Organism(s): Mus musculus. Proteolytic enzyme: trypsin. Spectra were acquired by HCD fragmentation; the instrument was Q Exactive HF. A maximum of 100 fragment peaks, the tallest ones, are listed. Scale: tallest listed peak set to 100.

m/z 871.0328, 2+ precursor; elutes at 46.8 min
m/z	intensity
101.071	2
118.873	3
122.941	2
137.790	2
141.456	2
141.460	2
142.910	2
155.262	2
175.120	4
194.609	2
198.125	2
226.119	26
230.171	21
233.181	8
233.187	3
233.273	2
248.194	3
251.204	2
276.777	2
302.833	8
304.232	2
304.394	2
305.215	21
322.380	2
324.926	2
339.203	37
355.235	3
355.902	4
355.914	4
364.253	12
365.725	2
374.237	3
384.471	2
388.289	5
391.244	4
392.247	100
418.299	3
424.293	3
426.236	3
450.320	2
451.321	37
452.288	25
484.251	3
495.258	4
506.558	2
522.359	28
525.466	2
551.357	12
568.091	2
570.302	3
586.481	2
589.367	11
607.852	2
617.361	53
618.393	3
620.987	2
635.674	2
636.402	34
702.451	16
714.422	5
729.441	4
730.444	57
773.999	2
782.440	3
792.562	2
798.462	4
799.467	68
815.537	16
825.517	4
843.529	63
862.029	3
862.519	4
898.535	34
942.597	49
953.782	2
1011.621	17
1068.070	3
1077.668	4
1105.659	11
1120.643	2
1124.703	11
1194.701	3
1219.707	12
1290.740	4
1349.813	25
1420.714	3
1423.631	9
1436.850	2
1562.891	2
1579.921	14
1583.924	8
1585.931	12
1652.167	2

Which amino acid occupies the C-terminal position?
Residue: lysine (K).

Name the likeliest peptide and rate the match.
[TMTpro]-SPQLLVYNAK[TMTpro]
Confidence: confident, 99%
Alternative assignments: -

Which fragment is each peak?
101.071 = Imm-Q | 198.125 = internal-PQ-CO | 226.119 = internal-PQ | 305.215 = cleaved tag | 339.203 = internal-PQL | 355.235 = internal-QLL | 364.253 = a1 | 392.247 = b1 | 451.321 = y1 | 452.288 = internal-PQLL | 522.359 = y2 | 551.357 = internal-PQLLV | 589.367 = a3 | 617.361 = b3 | 618.393 = y3-H2O | 636.402 = y3 | 702.451 = a4 | 714.422 = internal-PQLLVY | 730.444 = b4 | 782.440 = y4-NH3 | 799.467 = y4 | 815.537 = a5 | 825.517 = b5-H2O | 843.529 = b5 | 862.029 = p-H2O++ | 862.519 = p-NH3++ | 898.535 = y5 | 942.597 = b6 | 1011.621 = y6 | 1077.668 = a7 | 1105.659 = b7 | 1124.703 = y7 | 1219.707 = b8 | 1290.740 = b9 | 1349.813 = y9

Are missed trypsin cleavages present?
No, none.

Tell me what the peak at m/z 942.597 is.
mz=942.597; ion=b6; description=the first 6 residues (SPQLLV), charge 1+